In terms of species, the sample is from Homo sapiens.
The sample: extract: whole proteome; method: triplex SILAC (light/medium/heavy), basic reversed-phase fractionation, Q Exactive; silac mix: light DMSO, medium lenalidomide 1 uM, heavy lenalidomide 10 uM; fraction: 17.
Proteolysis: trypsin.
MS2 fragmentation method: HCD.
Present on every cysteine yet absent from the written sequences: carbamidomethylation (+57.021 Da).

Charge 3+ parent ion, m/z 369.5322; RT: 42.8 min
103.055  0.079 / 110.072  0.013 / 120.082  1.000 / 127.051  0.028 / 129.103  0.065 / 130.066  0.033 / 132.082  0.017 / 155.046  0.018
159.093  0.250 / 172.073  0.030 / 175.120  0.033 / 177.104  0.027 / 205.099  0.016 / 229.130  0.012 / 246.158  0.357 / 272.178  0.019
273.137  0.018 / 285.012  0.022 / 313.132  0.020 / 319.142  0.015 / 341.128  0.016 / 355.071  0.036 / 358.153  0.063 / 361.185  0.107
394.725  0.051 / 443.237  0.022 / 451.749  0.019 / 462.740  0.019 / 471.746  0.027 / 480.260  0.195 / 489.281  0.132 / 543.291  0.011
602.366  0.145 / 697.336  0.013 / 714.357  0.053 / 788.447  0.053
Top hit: FGNWLKDAR, almost certain, 99%
Modified residues: none
Calculated mass: 1105.5669 Da
Intensity explained: 84%
Bonds covered: 8 of 8
Protein match: Isoleucine--tRNA ligase, cytoplasmic (IARS1, P41252)
Location: 445-453
Protein's organism: Homo sapiens
Observed mass: 1105.575 Da
Order taken from the database: none
Explained peaks: y1 175.120, y2 246.158, y3 361.185, y4 489.281, y5 602.366, y6 788.447, y6^2+ 394.725, y7^2+ 451.749, y8^2+ 480.260, b2 205.099, b3 319.142, y2-NH3 229.130, y7-NH3^2+ 443.237, y8-NH3^2+ 471.746, a2 177.104, internal GN 172.073, internal GNW 358.153, imm F 120.082, imm W 159.093